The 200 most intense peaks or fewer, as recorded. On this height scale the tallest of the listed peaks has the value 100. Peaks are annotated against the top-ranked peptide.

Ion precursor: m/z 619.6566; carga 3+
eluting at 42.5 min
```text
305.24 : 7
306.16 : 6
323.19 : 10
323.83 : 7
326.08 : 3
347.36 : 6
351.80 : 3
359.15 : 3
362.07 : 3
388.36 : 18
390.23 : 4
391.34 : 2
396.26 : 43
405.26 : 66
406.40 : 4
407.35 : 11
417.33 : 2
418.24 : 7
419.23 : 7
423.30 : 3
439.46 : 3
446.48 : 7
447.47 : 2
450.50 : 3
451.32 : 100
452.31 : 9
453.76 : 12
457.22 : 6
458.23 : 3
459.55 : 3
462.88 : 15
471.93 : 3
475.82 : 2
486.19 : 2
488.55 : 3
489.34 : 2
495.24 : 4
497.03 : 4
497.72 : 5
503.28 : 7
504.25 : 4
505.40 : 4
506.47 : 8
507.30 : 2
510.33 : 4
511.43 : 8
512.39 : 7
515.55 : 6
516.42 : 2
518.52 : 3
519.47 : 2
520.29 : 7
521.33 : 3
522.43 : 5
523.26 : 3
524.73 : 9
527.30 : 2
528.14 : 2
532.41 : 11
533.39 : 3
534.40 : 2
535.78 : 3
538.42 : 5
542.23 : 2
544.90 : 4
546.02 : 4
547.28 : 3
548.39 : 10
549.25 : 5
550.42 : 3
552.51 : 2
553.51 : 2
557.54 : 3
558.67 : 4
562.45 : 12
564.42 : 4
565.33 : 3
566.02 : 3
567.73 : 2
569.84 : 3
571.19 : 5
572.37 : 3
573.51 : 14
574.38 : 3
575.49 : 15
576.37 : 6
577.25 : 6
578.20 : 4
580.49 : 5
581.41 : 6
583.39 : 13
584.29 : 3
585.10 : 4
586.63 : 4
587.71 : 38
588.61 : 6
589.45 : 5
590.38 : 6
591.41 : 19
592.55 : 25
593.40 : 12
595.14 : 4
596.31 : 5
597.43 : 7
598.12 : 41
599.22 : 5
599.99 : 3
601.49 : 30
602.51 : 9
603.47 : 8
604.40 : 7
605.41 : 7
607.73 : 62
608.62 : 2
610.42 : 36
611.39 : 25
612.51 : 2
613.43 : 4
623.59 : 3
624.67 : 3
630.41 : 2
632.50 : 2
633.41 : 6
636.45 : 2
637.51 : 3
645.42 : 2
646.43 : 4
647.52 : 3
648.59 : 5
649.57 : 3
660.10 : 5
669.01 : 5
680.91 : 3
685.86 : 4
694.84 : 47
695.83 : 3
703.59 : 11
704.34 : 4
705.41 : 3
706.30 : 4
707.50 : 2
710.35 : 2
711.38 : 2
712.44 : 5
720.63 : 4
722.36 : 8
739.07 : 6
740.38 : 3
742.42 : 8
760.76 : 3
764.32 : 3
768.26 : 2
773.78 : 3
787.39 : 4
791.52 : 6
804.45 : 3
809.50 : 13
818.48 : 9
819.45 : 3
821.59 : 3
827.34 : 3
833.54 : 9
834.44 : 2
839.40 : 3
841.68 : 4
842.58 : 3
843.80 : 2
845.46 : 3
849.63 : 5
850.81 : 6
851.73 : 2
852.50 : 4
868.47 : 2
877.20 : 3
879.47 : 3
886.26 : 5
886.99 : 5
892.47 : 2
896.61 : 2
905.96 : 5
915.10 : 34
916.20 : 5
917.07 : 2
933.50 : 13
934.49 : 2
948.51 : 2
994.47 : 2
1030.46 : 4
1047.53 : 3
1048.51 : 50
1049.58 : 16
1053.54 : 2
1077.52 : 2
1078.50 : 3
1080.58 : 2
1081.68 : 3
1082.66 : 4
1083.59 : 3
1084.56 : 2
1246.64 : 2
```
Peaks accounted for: y1 (451.32), y4^2+ (405.26), b7 (1048.51), b10-18^2+ (694.84), y2 (611.39), b7 iso1 (1049.58), y5^2+ (462.88), b8^2+ (573.51), y4 (809.50), b6 (933.50), y5-18^2+ (453.76), b5 (818.48), b7^2+ (524.73), y1 iso1 (452.31), y3 (712.44), b2 (505.40), b5 iso1 (819.45), b9 (1246.64), b6 iso1 (934.49), y2 iso1 (612.51)
Potential peptides:
  (+304.21)-LSSPEDDPTC(+57.02)K(+304.21) [99%]
Mods: a TMTpro tag on the N-terminus, carbamidomethylation on C10 and a TMTpro tag on K11; Theoretical neutral mass: 1855.9483 Da; Mass error: -0.2 ppm; Bonds covered: 7 of 10; From protein: Dipeptidyl peptidase 8 (DPP8, Q6V1X1); Measured neutral mass: 1855.948 Da

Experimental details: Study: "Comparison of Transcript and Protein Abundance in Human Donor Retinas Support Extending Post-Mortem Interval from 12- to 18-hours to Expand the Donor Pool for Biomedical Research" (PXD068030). Source organism: Homo sapiens. The study tested whether extending the post-mortem interval from 12 to 18 hours changes transcript and protein abundance in human donor retinas. Paired eyes from 7 donors were used: the right eye retina was preserved at 12 hours and the left eye at 18 hours. Proteins were measured by TMTpro 16-plex quantitative proteomics, with all samples in one multiplex split into high-pH fractions. The peptides come from proteins digested with trypsin. For these measurements the instrument was Orbitrap Eclipse and fragmentation was done by CID. Low-resolution MS/MS; allow 0.5 m/z on fragment masses.